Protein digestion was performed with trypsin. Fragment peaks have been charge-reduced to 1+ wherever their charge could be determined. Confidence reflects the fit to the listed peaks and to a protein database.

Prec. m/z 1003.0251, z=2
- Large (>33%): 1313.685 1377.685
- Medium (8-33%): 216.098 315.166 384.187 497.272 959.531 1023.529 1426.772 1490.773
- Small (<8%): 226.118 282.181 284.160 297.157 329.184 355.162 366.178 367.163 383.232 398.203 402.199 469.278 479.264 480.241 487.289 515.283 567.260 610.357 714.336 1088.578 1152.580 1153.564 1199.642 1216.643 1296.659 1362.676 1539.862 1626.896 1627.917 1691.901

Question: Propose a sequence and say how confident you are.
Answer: SQVSIIPQEPVLFSGTM(+15.99)R [firm, 99%]

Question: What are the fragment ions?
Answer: 1313.685 is y12-CH4SO+ | 1377.685 is y12+ | 216.098 is b2+ | 1426.772 is y13-CH4SO+ | 384.187 is b4-H2O+ | 497.272 is b5-H2O+ | 959.531 is y9-CH4SO+ | 1490.773 is y13+ | 1023.529 is y9+ | 315.166 is b3+ | 402.199 is b4+ | 355.162 is int. PQE | 1088.578 is y10-CH4SO+ | 515.283 is b5+ | 610.357 is b6-H2O+ | 226.118 is int. PQ | 1152.580 is y10+ | 487.289 is a5+ | 1539.862 is y14-CH4SO+ | 297.157 is b3-H2O+ | 1626.896 is y15-CH4SO+ | 567.260 is y5+

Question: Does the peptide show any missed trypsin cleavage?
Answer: Zero missed sites.